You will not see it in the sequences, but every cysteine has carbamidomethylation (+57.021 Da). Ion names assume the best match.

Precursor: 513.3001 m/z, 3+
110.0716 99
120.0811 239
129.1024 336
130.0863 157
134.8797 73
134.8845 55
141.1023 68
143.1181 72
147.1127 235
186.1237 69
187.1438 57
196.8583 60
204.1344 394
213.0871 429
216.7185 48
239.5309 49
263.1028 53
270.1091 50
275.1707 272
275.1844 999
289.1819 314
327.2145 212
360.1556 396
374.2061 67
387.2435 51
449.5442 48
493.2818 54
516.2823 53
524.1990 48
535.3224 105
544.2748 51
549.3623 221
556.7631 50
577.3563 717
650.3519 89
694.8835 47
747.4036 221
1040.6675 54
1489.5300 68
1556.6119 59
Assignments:
mz,ion
147.1127,y1 +K
204.1344,y2 +G
275.1707,y3 +A
535.3224,y5 +FL
650.3519,y6 +D
747.4036,y7 +P
374.2061,y7 2+
327.2145,b3 +GIR
577.3563,b5 +IH
289.1819,b5 2+
129.1024,y1-H2O
130.0863,y1-NH3
186.1237,y2-H2O
387.2435,b7-H2O 2+
493.2818,b9-H2O 2+
143.1181,a2
549.3623,a5
213.0871,internal PD
263.1028,internal DF
360.1556,internal PDF
544.2748,internal PDFLA
110.0716,imm(H)
120.0811,imm(F)
Candidate: GIRIHLTPDFLAGK
Estimated probability: 99%
Molecular formula: C71H116N20O18 | Theoretical neutral mass: 1536.8776 Da | Matched intensity: 72% | Backbone bonds with an ion: 8 of 13 | From protein: Calcium-activated chloride channel regulator 1 (Clca1, Q9D7Z6) | Species: Mus musculus | Order taken from the database: G1-R3, I4-H5, L6-T7, F10-L11

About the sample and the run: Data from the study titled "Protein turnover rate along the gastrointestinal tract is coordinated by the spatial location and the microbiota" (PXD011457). The sample material stems from Mus musculus. The study measures protein turnover and expression of intestinal epithelial cell proteins in mice by in vivo stable isotope labelling over time. Five intestinal segments are compared, and germ-free mice are compared with conventionally raised mice. Conditions of this sample: treatment: germ-free. For digestion, trypsin was used. The fragments were produced by HCD.